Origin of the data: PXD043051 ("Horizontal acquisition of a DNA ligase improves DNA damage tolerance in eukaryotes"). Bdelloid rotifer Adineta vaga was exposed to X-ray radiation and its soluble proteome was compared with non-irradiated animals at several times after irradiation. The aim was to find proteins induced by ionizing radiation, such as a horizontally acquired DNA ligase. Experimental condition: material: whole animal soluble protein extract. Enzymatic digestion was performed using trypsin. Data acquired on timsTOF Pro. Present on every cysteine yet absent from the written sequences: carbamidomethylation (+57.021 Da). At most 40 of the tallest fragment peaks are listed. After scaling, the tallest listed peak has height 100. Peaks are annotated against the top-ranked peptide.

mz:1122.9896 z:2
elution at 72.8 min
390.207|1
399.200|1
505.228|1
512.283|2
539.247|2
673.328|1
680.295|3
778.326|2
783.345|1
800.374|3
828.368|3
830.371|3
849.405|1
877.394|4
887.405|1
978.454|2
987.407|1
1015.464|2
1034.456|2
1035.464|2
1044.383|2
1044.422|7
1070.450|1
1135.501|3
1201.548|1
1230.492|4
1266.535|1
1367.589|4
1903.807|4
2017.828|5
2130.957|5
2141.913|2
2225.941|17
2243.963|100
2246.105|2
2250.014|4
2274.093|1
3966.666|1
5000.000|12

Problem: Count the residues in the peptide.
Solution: It has 19 residues.

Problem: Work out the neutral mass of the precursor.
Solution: Neutral mass = 2 × (m/z − 1.00728) = 2243.965 Da.

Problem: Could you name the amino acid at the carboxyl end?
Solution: That is arginine (R).

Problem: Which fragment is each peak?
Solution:
680.295 → y_5
987.407 → y_7 +CF
1044.422 → y_8 +G
1230.492 → y_9 +W
2017.828 → y_17
399.200 → b_4
512.283 → b_5 +L
800.374 → b_7 +CQ
887.405 → b_8 +S
1015.464 → b_10 +GA
1201.548 → b_11 +W
778.326 → y_13-H2O^2
783.345 → b_7-NH3

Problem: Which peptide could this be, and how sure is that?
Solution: {"NLNGLCQSGAWGCFDEFNR": "99%"}

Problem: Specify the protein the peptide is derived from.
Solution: AAA+ ATPase domain-containing protein (EDS130_LOCUS22732, A0A814SV53, Adineta ricciae), residues 958 to 976; the same sequence is also encoded elsewhere (other genes: 10).

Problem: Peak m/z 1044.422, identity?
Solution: The annotation at m/z 1044.422 is y_8, which stands for the last 8 residues (GCFDEFNR), charge 1+.